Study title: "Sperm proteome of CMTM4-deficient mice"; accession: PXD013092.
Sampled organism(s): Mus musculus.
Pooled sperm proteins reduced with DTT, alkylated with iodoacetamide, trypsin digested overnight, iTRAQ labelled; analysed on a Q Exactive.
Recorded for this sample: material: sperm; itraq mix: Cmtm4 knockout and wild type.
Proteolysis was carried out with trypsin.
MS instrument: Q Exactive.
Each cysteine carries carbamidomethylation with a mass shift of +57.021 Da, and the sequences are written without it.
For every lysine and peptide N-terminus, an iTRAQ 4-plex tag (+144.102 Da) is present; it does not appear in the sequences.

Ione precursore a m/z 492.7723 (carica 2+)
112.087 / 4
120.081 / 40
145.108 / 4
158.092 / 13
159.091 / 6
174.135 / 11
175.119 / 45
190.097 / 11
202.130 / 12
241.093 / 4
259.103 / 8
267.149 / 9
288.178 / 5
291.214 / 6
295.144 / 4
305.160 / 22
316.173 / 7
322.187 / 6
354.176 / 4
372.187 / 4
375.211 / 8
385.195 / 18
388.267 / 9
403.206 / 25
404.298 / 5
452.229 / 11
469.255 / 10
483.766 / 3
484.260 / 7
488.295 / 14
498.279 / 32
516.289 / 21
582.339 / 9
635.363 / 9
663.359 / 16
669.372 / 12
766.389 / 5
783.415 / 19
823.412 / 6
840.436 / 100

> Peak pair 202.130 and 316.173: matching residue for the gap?
The match is asparagine (N): gap 114.043, residue mass 114.043.

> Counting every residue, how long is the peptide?
It has 7 residues.

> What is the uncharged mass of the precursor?
That works out to 983.530 Da: (m/z − 1.00728) × 2.

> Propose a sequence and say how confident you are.
GNSLFFR, probability 0.99

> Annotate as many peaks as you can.
y1 (175.119), y2 (322.187), y3 (469.255), y4 (582.339), y5 (669.372), y6 (783.415), b1 (202.130), b2 (316.173), b3 (403.206), b4 (516.289), b5 (663.359), y1-NH3 (158.092), y2-NH3 (305.160), y3-NH3 (452.229), y6-NH3 (766.389), b3-H2O (385.195), b4-H2O (498.279), a1 (174.135), a2 (288.178), a3 (375.211), a4 (488.295), a5 (635.363), parent-H2O^2 (483.766), parent-NH3^2 (484.260), internal-FF-CO (267.149), internal-FF (295.144), R-NH3 immonium (112.087), F immonium (120.081), cleaved tag (145.108)

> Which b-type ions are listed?
b1, b2, b3, b4 and b5.

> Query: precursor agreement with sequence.
The calculated m/z comes out at 492.7728, for an error of -1.0 ppm.

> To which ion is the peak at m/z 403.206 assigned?
At m/z 403.206: b3, corresponding to the first 3 residues (GNS), charge 1+.

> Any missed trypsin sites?
No missed cleavages.